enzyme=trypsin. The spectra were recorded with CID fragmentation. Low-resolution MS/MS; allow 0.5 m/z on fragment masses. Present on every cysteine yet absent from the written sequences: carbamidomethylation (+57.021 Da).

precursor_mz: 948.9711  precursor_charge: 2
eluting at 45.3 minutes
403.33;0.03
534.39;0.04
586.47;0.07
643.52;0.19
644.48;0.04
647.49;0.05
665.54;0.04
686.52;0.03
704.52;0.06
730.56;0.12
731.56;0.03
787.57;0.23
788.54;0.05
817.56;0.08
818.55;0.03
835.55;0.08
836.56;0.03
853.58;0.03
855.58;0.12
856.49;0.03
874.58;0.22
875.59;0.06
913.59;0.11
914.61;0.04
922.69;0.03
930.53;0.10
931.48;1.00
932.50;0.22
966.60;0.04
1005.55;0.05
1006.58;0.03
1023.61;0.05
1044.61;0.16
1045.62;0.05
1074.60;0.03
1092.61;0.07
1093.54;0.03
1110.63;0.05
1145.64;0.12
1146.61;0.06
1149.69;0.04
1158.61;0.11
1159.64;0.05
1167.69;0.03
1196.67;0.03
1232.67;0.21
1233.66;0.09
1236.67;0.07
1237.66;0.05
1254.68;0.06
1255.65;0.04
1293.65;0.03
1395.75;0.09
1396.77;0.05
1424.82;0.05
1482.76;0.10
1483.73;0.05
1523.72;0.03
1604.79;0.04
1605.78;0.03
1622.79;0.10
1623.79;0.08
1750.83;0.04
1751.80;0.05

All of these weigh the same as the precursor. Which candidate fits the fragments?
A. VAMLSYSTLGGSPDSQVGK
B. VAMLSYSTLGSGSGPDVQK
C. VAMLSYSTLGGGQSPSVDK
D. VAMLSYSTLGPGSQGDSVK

B; VAMLSYSTLGSGSGPDVQK. b and y ions with a match: 15 for A, 21 for B, 13 for C and 12 for D.

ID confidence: secure, 99%
Peaks accounted for:
ion	m/z
y10	931.48
y8	787.57
y9	874.58
y10 isotope	932.50
y13	1232.67
y6	643.52
y11	1044.61
y12	1145.64
y7	730.56
y10-H2O	913.59
y15	1482.76
b17	1622.79
y14	1395.75
y13 isotope	1233.66
b8-H2O	835.55
b17 isotope	1623.79
y5	586.47
b11-H2O	1092.61
b13-H2O	1236.67
b13	1254.68
y9 isotope	875.59
y12 isotope	1146.61
y8 isotope	788.54
y11 isotope	1045.62
y14 isotope	1396.77
y15 isotope	1483.73
b11	1110.63
b10-H2O	1005.55
b10	1023.61
b18 isotope	1751.80
b6-H2O	647.49
y10-H2O isotope	914.61
b9	966.60
b18	1750.83
b6	665.54
b13 isotope	1255.65
b17-H2O	1604.79
b12-H2O	1149.69
y6 isotope	644.48
b14-H2O	1293.65
b11-H2O isotope	1093.54
b12	1167.69
b8-H2O isotope	836.56
b16	1523.72
b17-H2O isotope	1605.78
b8	853.58
y7 isotope	731.56